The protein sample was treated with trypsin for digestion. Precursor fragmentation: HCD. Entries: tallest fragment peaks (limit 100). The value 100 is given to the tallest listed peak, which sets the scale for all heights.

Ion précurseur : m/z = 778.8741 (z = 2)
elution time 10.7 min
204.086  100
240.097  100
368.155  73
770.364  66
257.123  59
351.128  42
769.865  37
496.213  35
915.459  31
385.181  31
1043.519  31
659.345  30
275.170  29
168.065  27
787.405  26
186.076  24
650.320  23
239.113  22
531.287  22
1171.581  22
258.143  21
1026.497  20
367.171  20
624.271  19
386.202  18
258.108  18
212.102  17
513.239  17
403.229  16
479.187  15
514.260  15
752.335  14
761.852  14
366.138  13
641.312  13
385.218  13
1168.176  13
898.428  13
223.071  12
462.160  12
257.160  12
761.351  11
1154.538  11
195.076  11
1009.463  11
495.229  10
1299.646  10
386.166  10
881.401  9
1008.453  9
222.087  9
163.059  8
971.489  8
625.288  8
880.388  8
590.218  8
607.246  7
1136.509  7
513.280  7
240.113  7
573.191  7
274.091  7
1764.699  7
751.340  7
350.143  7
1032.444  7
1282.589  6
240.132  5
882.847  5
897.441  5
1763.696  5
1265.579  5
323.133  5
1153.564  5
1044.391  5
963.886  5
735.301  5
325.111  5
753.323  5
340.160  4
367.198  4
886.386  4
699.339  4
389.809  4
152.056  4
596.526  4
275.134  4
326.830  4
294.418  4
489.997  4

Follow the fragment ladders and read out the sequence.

The precursor m/z of 778.8741 at charge 2+ translates to a neutral mass of 1555.734 Da.

y ions, from the C-terminus, starting at water plus a proton (19.018):
y2 275.170: +256.152 = a gap that may be K + Q (this step gives no order)
y3 403.229: +128.059 = Q
y4 531.287: +128.058 = Q
y5 659.345: +128.058 = Q
y6 787.405: +128.060 = Q
y7 915.459: +128.054 = Q
y8 1043.519: +128.060 = Q
y9 1171.581: +128.062 = Q
y10 1299.646: +128.065 = Q
Final y -> MH+: 257.09 = a gap that may be C(+57.02) + P, or E + Q (this step gives no order)

b series, read from the N-terminus, starting from a proton (1.007):
b2 258.108: +257.101 = a gap that may be A + W, or C(+57.02) + P, or E + Q (this step gives no order)
b3 386.166: +128.058 = Q

Sequence with mass gaps: {257.101}QQQQQQQQ{256.152}.

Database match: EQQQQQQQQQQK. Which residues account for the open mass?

257.101: EQ, 257.101 by calculation
256.152: QK, 256.154 by calculation
Its calculated mass is 1555.734 Da, and the precursor gives 1555.734.

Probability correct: 99%
Marked peaks:
b2-H2O+	240.10
internal QQ	257.12
y2-H2O+	257.16
b2+	258.11
y2-NH3+	258.14
y2+	275.17
b3-H2O+	368.16
internal QQQ	385.18
y3-H2O+	385.22
b3+	386.17
y3-NH3+	386.20
y3+	403.23
b4-H2O+	496.21
internal QQQQ	513.24
y4-H2O+	513.28
y4-NH3+	514.26
y4+	531.29
b5-H2O+	624.27
y10++	650.32
y5+	659.35
b6-H2O+	752.34
prec-H2O++	769.87
prec-NH3++	770.36
y6+	787.41
b7-H2O+	880.39
y7-NH3+	898.43
y7+	915.46
b8-H2O+	1008.45
b8-H2O+ isotope	1009.46
y8-NH3+	1026.50
y8+	1043.52
b9-H2O+	1136.51
y9+	1171.58
y10+	1299.65